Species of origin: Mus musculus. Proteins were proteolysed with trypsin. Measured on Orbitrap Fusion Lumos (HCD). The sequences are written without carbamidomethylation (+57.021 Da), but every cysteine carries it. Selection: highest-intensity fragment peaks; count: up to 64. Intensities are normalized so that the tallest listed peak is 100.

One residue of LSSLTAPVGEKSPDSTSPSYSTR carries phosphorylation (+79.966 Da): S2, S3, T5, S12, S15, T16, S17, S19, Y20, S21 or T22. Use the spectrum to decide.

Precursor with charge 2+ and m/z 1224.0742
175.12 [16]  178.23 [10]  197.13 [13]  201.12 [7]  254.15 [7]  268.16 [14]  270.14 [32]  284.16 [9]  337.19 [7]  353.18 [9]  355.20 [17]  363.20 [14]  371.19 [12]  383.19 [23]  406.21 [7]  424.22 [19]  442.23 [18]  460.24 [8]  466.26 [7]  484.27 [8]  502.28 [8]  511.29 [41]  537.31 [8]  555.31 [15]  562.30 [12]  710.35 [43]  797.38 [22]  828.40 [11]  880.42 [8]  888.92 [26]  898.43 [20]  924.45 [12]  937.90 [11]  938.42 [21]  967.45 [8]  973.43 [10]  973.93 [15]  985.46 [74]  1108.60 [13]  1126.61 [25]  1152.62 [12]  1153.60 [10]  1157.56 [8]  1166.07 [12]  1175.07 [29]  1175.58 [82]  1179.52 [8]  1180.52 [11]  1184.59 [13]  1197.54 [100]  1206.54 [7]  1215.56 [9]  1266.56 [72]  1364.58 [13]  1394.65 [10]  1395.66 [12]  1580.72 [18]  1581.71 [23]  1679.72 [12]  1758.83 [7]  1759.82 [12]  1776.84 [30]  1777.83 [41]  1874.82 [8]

A fit to y9 at 985.46 and y11 at 1197.54 is obtained with S12 and not with S15. Ion evidence (y8 at 898.43, y9 at 985.46 and y11 at 1197.54) fits S12, not T16. ion(s): y7 at 797.38, y9 at 985.46 and y11 at 1197.54 | fits: S12 | does not fit: S17. Modification site S12, peptide LSSLTAPVGEKS(ph)PDSTSPSYSTR.

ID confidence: 99%
Fragment matches: 175.12 y1, 363.20 y3, 710.35 y6, 797.38 y7, 898.43 y8, 985.46 y9, 1197.54 y11, 1874.82 y17, 937.90 y17++, 973.43 y18++, 201.12 b2, 502.28 b5, 880.42 y8-H2O, 967.45 y9-H2O, 1179.52 y11-H2O, 1180.52 y11-NH3, 1266.56 y12-H3PO4, 1394.65 y13-H3PO4, 1580.72 y15-H3PO4, 1776.84 y17-H3PO4, 888.92 y17-H3PO4++, 924.45 y18-H3PO4++, 270.14 b3-H2O, 484.27 b5-H2O, 555.31 b6-H2O, 1152.62 b12-H3PO4, 1175.07 p-H3PO4++, 1215.56 p-NH3++, 197.13 internal-PV, 254.15 internal-PVG, 268.16 internal-APV, 383.19 internal-PVGE, 511.29 internal-PVGEK, 973.93 y18++ M+1, 1395.66 y13-H3PO4 M+1, 1777.83 y17-H3PO4 M+1